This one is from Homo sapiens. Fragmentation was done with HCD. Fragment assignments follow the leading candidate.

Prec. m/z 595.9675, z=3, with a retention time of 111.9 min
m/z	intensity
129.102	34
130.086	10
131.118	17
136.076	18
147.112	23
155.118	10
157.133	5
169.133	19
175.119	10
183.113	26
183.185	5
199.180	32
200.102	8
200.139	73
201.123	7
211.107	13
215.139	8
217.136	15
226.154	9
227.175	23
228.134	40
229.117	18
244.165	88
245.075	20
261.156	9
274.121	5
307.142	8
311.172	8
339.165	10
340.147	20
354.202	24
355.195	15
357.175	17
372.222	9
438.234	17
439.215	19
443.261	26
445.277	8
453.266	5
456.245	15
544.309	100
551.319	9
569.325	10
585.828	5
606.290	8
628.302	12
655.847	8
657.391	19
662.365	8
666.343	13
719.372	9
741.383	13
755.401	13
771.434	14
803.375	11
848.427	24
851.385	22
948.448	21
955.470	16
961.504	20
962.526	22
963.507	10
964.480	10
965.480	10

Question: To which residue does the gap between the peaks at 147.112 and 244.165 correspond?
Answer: With a residue mass of 97.053, proline (P) matches the gap of 97.053.

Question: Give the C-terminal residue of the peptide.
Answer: Lysine, symbol K.

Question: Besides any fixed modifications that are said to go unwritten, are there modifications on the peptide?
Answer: Nope.

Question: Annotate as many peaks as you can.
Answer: y1+ +K = 147.112 | y2+ +P = 244.165 | y3+ +Q = 372.222 | y4+ +A = 443.261 | y5+ +T = 544.309 | y6+ +I = 657.391 | y7+ +N = 771.434 | b2+ +QV = 228.134 | b3+ +E = 357.175 | b4+ +V = 456.245 | b5+ +L = 569.325 | y1-H2O+ = 129.102 | y1-NH3+ = 130.086 | y2-H2O+ = 226.154 | y3-NH3+ = 355.195 | b2-NH3+ = 211.107 | b3-H2O+ = 339.165 | b3-NH3+ = 340.147 | b4-H2O+ = 438.234 | b4-NH3+ = 439.215 | b5-H2O+ = 551.319 | b6-H2O+ = 666.343 | a2+ = 200.139 | int AQ = 200.102 | int VE-CO = 201.123 | int IT = 215.139 | int VE = 229.117 | int DE = 245.075

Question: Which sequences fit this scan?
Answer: QVEVLDESDNITAQPK
Assignment confidence: confident
Runners-up: none close

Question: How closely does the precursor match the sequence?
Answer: The calculated m/z comes out at 595.9670, for an error of +0.8 ppm.

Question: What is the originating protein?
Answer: Structural maintenance of chromosomes flexible hinge domain-containing protein 1 (SMCHD1, A6NHR9), residues 950 to 965.